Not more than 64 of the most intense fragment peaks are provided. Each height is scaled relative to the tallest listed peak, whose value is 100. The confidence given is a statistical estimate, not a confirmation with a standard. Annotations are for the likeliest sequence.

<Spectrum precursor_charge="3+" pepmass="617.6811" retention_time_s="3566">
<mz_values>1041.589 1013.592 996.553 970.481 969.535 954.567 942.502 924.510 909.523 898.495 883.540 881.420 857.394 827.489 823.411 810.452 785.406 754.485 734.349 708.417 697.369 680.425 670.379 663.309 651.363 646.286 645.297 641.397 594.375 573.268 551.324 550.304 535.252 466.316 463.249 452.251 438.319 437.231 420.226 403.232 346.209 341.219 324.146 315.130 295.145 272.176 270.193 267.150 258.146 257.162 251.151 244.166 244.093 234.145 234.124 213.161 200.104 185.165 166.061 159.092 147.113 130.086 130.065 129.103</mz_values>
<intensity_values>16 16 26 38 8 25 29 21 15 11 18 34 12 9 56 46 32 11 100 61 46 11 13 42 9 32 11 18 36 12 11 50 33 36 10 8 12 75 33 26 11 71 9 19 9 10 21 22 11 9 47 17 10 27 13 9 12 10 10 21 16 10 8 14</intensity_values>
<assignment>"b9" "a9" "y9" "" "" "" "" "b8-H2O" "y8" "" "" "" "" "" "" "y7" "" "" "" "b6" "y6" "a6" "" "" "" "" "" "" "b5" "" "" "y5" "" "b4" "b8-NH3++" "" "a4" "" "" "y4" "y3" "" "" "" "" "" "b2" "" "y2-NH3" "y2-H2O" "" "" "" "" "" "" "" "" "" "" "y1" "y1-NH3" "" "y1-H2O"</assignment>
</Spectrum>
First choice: RIPVQNFSVIFFGAQK (0.99)
Modifications: none | Formula: C88H135N23O21 | Calculated mass: 1850.0203 Da | Mass error: +0.6 ppm | Intensity explained: 34% | Cleavages seen: 12 of 15 | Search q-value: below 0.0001 | Stretches of unproven order: R1-I2, P3-V4, A14-Q15
Further peaks fit a co-eluting peptide: IHWITGDFFAQDWSK (3+), giving y2 234.15, b2 251.15, y3 420.23, b3 437.23, y4 535.25, b5 651.36, y5 663.31, y6 734.35, b7 823.41, y7 881.42, b8 970.48

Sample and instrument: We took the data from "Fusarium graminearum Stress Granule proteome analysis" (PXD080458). Material from Fusarium graminearum was analysed. Experimental condition: extract: stress granule-enriched fraction. Peptides were generated by digestion with trypsin. The instrument used was Q Exactive.